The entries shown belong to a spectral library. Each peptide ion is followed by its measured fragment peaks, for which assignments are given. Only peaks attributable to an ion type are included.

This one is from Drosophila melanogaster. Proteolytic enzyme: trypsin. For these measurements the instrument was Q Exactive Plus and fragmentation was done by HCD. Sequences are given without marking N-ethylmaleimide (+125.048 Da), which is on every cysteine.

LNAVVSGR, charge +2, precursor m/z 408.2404
72.0816	29	immonium V
86.0971	100	immonium L/I
112.0875	6	immonium R-NH3
143.1183	7	AV-CO internal
171.1132	5	AV internal
175.1192	14	y1
200.1396	12	a2
211.1082	10	b2-NH3
228.1346	29	b2
299.1717	12	b3
319.1725	7	y3
418.2412	36	y4
517.3095	13	y5
588.3467	26	y6
702.3876	5	y7
Posterior probability: 0.99